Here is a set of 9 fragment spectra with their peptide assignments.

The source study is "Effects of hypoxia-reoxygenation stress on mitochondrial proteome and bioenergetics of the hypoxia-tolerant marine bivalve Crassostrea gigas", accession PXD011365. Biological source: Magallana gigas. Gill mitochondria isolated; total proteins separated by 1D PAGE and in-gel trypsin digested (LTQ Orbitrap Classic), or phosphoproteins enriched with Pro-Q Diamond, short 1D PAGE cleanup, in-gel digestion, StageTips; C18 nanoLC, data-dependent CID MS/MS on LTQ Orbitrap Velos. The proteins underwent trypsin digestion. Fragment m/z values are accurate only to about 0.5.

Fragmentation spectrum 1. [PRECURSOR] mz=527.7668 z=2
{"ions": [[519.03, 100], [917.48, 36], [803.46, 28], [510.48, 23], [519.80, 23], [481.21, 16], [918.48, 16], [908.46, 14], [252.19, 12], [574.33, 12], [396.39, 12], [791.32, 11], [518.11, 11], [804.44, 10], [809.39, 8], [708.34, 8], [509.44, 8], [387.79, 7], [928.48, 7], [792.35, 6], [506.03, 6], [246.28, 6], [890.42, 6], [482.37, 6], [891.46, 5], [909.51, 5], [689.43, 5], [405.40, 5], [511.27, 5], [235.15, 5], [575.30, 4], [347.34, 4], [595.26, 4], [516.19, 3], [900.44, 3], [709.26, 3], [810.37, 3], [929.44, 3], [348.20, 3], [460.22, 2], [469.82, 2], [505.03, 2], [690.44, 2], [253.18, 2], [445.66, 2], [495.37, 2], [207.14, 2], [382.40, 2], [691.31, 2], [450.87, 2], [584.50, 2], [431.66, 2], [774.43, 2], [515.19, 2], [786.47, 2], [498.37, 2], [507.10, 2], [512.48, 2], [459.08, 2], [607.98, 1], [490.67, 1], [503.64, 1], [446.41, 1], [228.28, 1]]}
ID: HNNDNLTVK 99%
Theoretical neutral mass: 1053.5203 Da
Peak annotations:
ion	m/z
y2	246.28
y3	347.34
y5	574.33
y6	689.43
y7	803.46
y8	917.48
b2	252.19
b4	481.21
b5	595.26
b6	708.34
b7	809.39
b8	908.46
y8-NH3	900.44
b2-NH3	235.15
b7-H2O	791.32
b7-H2O++	396.39
b8-H2O	890.42
parent-H2O++	519.03
b4 isotope	482.37
y5 isotope	575.30
b6 isotope	709.26
y7 isotope	804.44
b7 isotope	810.37
b8 isotope	909.51
y8 isotope	918.48

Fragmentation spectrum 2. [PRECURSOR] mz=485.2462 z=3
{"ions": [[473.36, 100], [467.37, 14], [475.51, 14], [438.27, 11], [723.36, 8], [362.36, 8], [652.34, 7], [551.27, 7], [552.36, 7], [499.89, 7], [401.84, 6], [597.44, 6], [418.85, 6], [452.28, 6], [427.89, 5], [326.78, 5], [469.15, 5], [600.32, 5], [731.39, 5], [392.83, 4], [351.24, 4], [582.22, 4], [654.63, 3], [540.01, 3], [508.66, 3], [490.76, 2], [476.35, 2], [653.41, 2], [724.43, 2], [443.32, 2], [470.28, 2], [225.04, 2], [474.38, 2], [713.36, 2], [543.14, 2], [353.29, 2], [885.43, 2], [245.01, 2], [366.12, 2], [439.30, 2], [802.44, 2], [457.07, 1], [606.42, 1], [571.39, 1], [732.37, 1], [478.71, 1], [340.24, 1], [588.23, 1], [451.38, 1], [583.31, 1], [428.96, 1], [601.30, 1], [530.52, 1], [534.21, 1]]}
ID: ELDELMATLSGFK 99%
Theoretical neutral mass: 1452.7170 Da
Peak annotations:
ion	m/z
y3	351.24
y4	438.27
y5	551.27
y6	652.34
y6++	326.78
y7	723.36
y7++	362.36
y8++	427.89
b5	600.32
b6	731.39
b7	802.44
b7++	401.84
b8++	452.28
y9-H2O++	475.51
y4 isotope	439.30
b5 isotope	601.30
y6 isotope	653.41
y7 isotope	724.43
b6 isotope	732.37

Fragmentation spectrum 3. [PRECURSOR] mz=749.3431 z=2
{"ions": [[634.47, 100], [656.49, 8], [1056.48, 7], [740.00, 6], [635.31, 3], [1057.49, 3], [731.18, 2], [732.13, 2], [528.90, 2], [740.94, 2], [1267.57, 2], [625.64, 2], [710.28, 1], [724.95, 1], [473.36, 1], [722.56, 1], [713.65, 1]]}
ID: TEPNPENQDTQPK 90%
Theoretical neutral mass: 1496.6743 Da
Peak annotations:
ion	m/z
y4	473.36
y9	1056.48
y9++	528.90
y11++	634.47
y9 isotope	1057.49

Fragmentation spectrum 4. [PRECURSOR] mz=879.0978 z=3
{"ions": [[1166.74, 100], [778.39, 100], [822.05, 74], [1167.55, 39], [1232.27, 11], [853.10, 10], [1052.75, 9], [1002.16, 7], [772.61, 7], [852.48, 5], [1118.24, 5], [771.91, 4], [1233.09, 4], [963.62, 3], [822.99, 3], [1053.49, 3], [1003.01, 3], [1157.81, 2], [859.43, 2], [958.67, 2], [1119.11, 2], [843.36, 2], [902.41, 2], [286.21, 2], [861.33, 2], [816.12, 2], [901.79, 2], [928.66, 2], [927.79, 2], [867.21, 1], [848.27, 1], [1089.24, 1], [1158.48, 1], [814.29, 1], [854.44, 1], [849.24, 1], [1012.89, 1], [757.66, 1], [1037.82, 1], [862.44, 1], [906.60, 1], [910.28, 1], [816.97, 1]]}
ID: ATMPMTSLVFGVEEFIDHGITPDK 90%
Theoretical neutral mass: 2634.2710 Da
Peak annotations:
ion	m/z
y15++	852.48
y17++	958.67
y18++	1002.16
y19++	1052.75
y20++	1118.24
y21++	1166.74
y21+++	778.39
y22++	1232.27
y22+++	822.05
y21-H2O++	1157.81

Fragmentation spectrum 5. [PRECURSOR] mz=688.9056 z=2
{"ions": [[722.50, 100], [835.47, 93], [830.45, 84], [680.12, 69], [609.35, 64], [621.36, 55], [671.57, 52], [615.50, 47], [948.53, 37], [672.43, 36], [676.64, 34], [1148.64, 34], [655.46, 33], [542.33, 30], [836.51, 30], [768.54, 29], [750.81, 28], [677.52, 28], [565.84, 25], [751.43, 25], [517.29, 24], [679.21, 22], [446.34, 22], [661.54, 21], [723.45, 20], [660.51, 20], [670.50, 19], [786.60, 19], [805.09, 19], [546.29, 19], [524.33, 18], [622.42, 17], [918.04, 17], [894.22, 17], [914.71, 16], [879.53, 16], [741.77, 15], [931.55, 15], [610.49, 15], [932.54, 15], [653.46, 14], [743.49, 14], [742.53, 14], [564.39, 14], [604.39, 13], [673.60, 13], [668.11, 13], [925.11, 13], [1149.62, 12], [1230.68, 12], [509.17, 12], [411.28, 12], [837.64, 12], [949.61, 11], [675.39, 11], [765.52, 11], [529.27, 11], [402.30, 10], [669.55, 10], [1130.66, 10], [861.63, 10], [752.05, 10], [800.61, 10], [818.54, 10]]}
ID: VESLIILYDLAK 99%
Theoretical neutral mass: 1375.7963 Da
Peak annotations:
ion	m/z
y4	446.34
y5	609.35
y6	722.50
y7	835.47
y8	948.53
y10	1148.64
b5	542.33
b6	655.46
b7	768.54
b8	931.55
b11	1230.68
y7-NH3	818.54
y10-H2O	1130.66
b4-H2O	411.28
b5-H2O	524.33
parent-H2O++	680.12
y5 isotope	610.49
y6 isotope	723.45
y7 isotope	836.51
y8 isotope	949.61
y10 isotope	1149.62

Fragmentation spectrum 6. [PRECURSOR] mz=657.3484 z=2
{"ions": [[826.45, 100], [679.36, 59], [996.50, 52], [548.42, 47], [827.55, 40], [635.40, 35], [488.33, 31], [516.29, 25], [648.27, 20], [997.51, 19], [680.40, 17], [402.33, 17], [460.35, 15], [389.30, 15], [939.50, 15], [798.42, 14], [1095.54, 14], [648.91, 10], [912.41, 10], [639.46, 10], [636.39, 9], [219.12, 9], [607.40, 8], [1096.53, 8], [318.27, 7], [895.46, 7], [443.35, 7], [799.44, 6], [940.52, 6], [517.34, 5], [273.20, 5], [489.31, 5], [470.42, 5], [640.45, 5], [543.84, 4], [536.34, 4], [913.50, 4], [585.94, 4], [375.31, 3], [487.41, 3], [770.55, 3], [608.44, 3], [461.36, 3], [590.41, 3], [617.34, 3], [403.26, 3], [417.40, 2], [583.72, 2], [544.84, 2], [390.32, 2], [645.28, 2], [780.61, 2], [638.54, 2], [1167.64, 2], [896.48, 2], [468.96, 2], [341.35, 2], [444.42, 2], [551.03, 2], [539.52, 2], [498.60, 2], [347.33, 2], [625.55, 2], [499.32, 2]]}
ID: FAVGLFYNPGTK 99%
Theoretical neutral mass: 1312.6816 Da
Peak annotations:
ion	m/z
y4	402.33
y5	516.29
y6	679.36
y7	826.45
y8	939.50
y9	996.50
y10	1095.54
y10++	548.42
b2	219.12
b3	318.27
b4	375.31
b5	488.33
b6	635.40
b7	798.42
b8	912.41
b11	1167.64
b6-H2O	617.34
b8-NH3	895.46
a5	460.35
a6	607.40
parent-H2O++	648.27
y4 isotope	403.26
b5 isotope	489.31
y5 isotope	517.34
b6 isotope	636.39
y6 isotope	680.40
b7 isotope	799.44
y7 isotope	827.55
b8-NH3 isotope	896.48
b8 isotope	913.50
y8 isotope	940.52
y9 isotope	997.51
y10 isotope	1096.53

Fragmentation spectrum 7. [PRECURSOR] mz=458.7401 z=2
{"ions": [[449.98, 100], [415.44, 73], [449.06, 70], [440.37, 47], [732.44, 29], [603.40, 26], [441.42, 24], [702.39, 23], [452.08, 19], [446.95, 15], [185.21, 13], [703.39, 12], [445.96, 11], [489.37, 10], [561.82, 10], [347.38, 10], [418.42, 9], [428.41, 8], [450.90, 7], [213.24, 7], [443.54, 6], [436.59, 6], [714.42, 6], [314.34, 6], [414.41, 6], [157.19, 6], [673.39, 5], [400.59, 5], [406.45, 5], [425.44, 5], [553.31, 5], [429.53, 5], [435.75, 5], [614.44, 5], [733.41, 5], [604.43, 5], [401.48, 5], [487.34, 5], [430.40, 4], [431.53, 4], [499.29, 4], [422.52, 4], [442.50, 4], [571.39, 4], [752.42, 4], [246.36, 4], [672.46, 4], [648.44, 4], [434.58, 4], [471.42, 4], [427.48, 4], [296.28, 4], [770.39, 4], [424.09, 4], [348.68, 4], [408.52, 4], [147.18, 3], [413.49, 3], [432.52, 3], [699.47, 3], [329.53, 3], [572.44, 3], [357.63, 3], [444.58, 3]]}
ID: SPENAATVK 99%
Theoretical neutral mass: 915.4662 Da
Peak annotations:
ion	m/z
y1	147.18
y2	246.36
y3	347.38
y4	418.42
y5	489.37
y6	603.40
y7	732.44
y8++	415.44
b2	185.21
b3	314.34
b4	428.41
b5	499.29
b8	770.39
y7-H2O	714.42
b3-H2O	296.28
b6-NH3	553.31
b8-H2O	752.42
a2	157.19
parent-H2O++	449.98
y6 isotope	604.43
y7 isotope	733.41

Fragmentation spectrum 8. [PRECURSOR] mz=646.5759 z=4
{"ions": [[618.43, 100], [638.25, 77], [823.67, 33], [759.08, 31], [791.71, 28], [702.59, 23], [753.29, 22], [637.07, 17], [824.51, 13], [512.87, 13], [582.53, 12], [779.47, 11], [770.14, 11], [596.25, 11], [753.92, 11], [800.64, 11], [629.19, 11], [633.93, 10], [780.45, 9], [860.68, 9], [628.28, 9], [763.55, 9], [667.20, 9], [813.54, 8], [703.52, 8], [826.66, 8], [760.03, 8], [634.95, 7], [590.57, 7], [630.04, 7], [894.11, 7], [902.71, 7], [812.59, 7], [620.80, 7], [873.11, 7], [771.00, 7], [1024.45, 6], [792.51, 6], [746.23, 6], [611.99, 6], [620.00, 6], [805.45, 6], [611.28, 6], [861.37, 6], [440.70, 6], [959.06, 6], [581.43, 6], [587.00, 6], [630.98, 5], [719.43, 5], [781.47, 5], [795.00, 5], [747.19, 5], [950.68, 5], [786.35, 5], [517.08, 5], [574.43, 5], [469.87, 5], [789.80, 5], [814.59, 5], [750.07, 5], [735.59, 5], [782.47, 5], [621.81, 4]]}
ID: NPDSRPTAVELLEHPFIAGYDNK 99%
Theoretical neutral mass: 2582.2765 Da
Peak annotations:
ion	m/z
y5	596.25
y9	1024.45
y9++	512.87
y12++	702.59
y13++	759.08
y14++	823.67
y20+++	753.29
y21+++	791.71
b12-H2O++	638.25
y15+++ or b11-NH3++	582.53
y6 or b6	667.20

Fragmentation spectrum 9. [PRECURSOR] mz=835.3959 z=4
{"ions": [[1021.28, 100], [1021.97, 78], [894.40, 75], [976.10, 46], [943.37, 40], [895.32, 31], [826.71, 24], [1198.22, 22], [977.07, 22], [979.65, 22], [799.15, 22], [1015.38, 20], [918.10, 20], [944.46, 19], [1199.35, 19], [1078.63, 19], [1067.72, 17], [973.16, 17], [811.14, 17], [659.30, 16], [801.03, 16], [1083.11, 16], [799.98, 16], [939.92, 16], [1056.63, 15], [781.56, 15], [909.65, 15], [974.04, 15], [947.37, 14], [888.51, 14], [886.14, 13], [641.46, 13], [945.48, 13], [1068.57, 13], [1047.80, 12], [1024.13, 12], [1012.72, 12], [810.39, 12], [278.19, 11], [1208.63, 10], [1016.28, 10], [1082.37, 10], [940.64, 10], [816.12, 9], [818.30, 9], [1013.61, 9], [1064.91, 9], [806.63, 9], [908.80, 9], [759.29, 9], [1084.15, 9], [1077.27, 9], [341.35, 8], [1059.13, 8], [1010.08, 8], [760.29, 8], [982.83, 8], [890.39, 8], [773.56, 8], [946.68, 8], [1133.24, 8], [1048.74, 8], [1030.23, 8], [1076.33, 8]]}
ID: TPSQSSAPSTPAAPQREELESMLGNLHEDMK 99%
Theoretical neutral mass: 3337.5555 Da
Peak annotations:
ion	m/z
y2	278.19
y8	943.37
y9	1056.63
y17++	1030.23
y18++	1078.63
y21++	1198.22
y24+++	894.40
y25+++	918.10
y27+++	976.10
y29+++	1047.80
b21++	1076.33
b28+++	982.83
b20-H2O++	1024.13
b21-H2O++	1067.72
b22-H2O++	1133.24
y5 or b7	659.30
b29+++ or y17-H2O++	1021.28